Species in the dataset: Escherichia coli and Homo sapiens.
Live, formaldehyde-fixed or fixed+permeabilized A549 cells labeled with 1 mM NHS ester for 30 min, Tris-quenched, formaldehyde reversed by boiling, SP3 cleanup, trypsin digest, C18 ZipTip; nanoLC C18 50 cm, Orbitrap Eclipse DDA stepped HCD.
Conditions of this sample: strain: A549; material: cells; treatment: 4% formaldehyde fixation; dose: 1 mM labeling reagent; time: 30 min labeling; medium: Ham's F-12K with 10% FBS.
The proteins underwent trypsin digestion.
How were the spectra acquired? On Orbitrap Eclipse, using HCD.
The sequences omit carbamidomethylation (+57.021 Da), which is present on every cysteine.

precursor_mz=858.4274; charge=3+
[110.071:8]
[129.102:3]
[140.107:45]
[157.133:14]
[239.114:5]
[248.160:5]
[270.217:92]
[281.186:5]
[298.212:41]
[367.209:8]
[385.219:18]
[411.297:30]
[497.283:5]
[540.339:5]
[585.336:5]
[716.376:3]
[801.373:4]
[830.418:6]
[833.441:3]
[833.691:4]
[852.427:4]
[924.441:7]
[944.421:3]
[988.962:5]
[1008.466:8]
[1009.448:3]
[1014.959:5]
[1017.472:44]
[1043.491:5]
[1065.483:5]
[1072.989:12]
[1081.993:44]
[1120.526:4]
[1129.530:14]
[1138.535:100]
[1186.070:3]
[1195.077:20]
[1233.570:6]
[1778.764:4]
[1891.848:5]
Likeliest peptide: K(prop)LLEGEESRLESGMQNMSIHTK
Confidence: 90%
Calculated mass: 2572.2625 Da
Precursor mass error: -0.8 ppm
Intensity explained: 82%
Bonds covered: 12 of 21
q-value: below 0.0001
Neutral mass: 2572.260 Da
Fragment ions: y2 +TK at 248.160, y3 +H at 385.219, y5 +SI at 585.336, y6 +M at 716.376, y7 +N at 830.418, y11 at 1233.570, y16++ at 924.441, y17++ +E at 988.962, y18++ +G at 1017.472, y19++ +E at 1081.993, y20++ +L at 1138.535, y21++ +L at 1195.077, b2 +K(prop)L at 298.212, b3 +L at 411.297, b4 +E at 540.339, y1-H2O at 129.102, y3-H2O at 367.209, y18-H2O++ at 1008.466, y19-H2O++ at 1072.989, y21-H2O++ at 1186.070, b2-NH3 at 281.186, a1 at 157.133, a2 at 270.217, prec-H2O+++ at 852.427, internal HT at 239.114, imm(H) at 110.071